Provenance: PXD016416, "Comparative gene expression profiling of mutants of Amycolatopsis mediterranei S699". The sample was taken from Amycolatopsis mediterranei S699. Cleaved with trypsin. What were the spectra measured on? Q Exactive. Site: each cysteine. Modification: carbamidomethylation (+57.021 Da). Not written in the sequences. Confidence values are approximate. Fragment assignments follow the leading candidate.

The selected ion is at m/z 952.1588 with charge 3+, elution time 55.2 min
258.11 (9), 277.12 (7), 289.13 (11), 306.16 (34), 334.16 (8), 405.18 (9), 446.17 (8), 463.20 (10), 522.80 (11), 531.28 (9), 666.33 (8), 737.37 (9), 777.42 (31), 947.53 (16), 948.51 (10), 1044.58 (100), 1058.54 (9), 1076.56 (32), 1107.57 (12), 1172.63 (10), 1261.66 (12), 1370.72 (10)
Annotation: 1044.58 -> y9, 306.16 -> a2, 777.42 -> y6, 947.53 -> y8, 522.80 -> y9++, 463.20 -> b3, 1172.63 -> y10, 258.11 -> int(EQ), 531.28 -> y4, 334.16 -> b2, 277.12 -> int(FE)
Leading candidate: WFEQLPVGGHFAALEQPGLFVEQVR
Chance of being right: 0.90
Competing matches: none
Chemical formula: C135H196N34O35
Protein match: Microsomal epoxide hydrolase (RAM_40085, A0A9R0UD15)
Protein positions: 335-359
Protein's organism: Amycolatopsis mediterranei
Neutral mass: 2853.455 Da